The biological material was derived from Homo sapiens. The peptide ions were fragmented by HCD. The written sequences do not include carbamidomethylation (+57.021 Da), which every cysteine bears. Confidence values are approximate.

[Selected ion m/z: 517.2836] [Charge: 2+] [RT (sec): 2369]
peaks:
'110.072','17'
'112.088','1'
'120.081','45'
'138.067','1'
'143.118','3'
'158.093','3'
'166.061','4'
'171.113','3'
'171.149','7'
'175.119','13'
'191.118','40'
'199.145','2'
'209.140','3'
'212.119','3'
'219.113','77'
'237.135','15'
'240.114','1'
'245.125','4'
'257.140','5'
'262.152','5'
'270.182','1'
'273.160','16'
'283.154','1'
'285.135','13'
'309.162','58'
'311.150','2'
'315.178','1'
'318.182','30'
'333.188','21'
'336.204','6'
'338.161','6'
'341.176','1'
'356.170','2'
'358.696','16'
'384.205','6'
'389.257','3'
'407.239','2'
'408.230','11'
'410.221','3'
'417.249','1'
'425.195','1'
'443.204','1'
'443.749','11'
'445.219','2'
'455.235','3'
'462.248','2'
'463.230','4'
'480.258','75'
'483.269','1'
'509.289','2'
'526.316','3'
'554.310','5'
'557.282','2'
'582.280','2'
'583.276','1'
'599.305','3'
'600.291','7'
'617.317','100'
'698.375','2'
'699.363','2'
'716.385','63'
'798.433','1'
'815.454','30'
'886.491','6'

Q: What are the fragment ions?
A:
* 175.119 = y(1)
* 262.152 = y(2)
* 333.188 = y(3)
* 480.258 = y(4)
* 617.317 = y(5)
* 309.162 = y(5)²⁺
* 716.385 = y(6)
* 358.696 = y(6)²⁺
* 815.454 = y(7)
* 408.230 = y(7)²⁺
* 886.491 = y(8)
* 443.749 = y(8)²⁺
* 219.113 = b(2)
* 318.182 = b(3)
* 417.249 = b(4)
* 554.310 = b(5)
* 158.093 = y(1)-NH3
* 245.125 = y(2)-NH3
* 315.178 = y(3)-H2O
* 462.248 = y(4)-H2O
* 463.230 = y(4)-NH3
* 599.305 = y(5)-H2O
* 600.291 = y(5)-NH3
* 698.375 = y(6)-H2O
* 699.363 = y(6)-NH3
* 798.433 = y(7)-NH3
* 191.118 = a(2)
* 389.257 = a(4)
* 526.316 = a(5)
* 143.118 = int(AV-CO)
* 171.113 = int(AV)
* 171.149 = int(VV-CO)
* 199.145 = int(VV)
* 209.140 = int(VH-CO)
* 237.135 = int(VH)
* 257.140 = int(HF-CO)
* 270.182 = int(AVV)
* 285.135 = int(HF)
* 336.204 = int(VVH)
* 356.170 = int(HFA)
* 384.205 = int(VHF)
* 407.239 = int(AVVH)
* 443.204 = int(HFAS)
* 483.269 = int(VVHF)
* 110.072 = imm(H)
* 112.088 = imm(R-NH3)
* 120.081 = imm(F)

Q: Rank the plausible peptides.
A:
1) FAVVHFASR (0.99)